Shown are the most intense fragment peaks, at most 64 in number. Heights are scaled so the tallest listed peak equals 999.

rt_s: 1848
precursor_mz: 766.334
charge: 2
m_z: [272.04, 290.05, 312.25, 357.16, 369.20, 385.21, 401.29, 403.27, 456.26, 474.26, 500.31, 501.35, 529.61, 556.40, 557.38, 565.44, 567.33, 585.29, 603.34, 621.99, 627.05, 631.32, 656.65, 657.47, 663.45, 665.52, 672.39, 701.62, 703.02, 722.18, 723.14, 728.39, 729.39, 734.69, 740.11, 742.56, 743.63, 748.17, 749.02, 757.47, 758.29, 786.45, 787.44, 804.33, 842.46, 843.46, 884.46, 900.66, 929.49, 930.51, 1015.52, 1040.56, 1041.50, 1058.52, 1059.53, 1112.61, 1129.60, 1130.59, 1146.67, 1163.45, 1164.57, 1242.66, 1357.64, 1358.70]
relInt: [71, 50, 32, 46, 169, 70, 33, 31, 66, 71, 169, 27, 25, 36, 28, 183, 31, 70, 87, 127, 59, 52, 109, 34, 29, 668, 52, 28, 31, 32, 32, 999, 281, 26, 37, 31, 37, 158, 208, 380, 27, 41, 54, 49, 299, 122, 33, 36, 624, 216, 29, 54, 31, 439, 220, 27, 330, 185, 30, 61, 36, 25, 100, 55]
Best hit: SDSLAESNPMMGHR (99%)
Modifications: none
Calculated mass: 1530.6555 Da
Cleavages seen: 12 of 13
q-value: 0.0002
Observed mass: 1530.653 Da
Labelled peaks: 290.05 (b3) | 312.25 (y2) | 369.20 (y3) | 385.21 (b4-H2O) | 403.27 (b4) | 456.26 (b5-H2O) | 474.26 (b5) | 500.31 (y4) | 501.35 (y4 13C) | 565.44 (y10++) | 585.29 (b6-H2O) | 603.34 (b6) | 621.99 (y11++) | 631.32 (y5) | 656.65 (y12-H2O++) | 665.52 (y12++) | 672.39 (b7-H2O) | 728.39 (y6) | 729.39 (y6 13C) | 757.47 (parent-H2O++) | 786.45 (b8-H2O) | 787.44 (b8-NH3) | 804.33 (b8) | 842.46 (y7) | 843.46 (y7 13C) | 884.46 (b9-NH3) | 929.49 (y8) | 930.51 (y8 13C) | 1015.52 (b10-NH3) | 1040.56 (y9-H2O) | 1058.52 (y9) | 1059.53 (y9 13C) | 1112.61 (y10-NH3) | 1129.60 (y10) | 1130.59 (y10 13C) | 1163.45 (b11) | 1164.57 (b11 13C) | 1242.66 (y11) | 1357.64 (b13) | 1358.70 (b13 13C)

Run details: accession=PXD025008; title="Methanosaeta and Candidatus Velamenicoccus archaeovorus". Recorded for this sample: run type: fraction series; organism: Methanosaeta and Candidatus Velamenicoccus archaeovorus (enrichment culture); material: cells; medium: methanogenic medium with limonene as carbon source; extract: 10 000 S pellet (10kS cells); fraction: gel slice 02. Cleavage enzyme: trypsin. Run on LTQ Orbitrap Velos, fragmented with CID. Fragment tolerance: 0.5 m/z.